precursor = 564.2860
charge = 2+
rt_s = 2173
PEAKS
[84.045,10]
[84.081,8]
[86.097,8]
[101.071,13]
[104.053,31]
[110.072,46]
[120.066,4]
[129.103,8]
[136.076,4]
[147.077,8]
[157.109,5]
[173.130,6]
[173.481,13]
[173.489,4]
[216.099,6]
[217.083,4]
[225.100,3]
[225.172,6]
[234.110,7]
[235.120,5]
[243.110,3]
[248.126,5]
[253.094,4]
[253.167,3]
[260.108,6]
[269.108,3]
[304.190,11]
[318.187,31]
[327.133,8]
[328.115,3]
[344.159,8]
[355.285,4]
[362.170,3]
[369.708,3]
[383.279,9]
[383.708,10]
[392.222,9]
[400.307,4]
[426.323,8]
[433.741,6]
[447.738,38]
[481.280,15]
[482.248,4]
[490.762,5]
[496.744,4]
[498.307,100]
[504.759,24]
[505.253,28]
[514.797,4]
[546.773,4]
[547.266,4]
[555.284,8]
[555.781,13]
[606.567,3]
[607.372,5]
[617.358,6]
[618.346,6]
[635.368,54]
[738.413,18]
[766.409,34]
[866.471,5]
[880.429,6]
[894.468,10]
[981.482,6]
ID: RLLDHMQNT
P(correct): 99%
Elemental formula: C46H78N16O15S
Precursor mass error: +1.9 ppm
Intensity explained: 74%
Backbone bonds with an ion: 6 of 8
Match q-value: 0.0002
Protein: ATP-dependent RNA helicase DDX18 (DDX18, Q9NVP1)
Protein's organism: Homo sapiens
Precursor neutral mass: 1126.557 Da
Residues whose order the peaks leave open: R1-L3
Ions assigned:
mz,ion
84.045,imm(Q-NH3)
86.097,imm(L/I)
101.071,imm(Q)
104.053,imm(M)
110.072,imm(H)
120.066,y(1)
216.099,y(2)-H2O
217.083,y(2)-NH3
225.100,int DH-CO
234.110,y(2)
243.110,int QN
253.094,int DH
253.167,b(2)-NH3
260.108,int MQ
269.108,int HM
318.187,b(5)^2+
344.159,y(3)-H2O
355.285,a(3)
362.170,y(3)
383.279,b(3)
383.708,b(6)^2+
447.738,b(7)^2+
481.280,b(4)-NH3
498.307,b(4)
504.759,b(8)^2+
555.284,p-H2O^2+
555.781,p-NH3^2+
607.372,a(5)
617.358,b(5)-H2O
618.346,b(5)-NH3
635.368,b(5)
738.413,a(6)
766.409,b(6)
866.471,a(7)
894.468,b(7)

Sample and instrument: The sample was obtained from Homo sapiens. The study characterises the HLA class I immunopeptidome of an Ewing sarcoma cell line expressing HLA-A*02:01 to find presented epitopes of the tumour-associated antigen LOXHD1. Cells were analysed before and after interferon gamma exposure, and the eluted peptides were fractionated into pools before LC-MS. Sample details: run type: fraction series; strain: SK-N-MC expressing HLA-A*02:01; material: cells; health: Ewing sarcoma; treatment: interferon gamma; dose: 100 IU/mL; time: 24 h; extract: HLA class I peptides (bb7.2 immunoprecipitation); fraction: 3. The spectra come from peptides that were not subjected to protease digestion. Peptides were fragmented with HCD and the spectra were recorded on Orbitrap Fusion.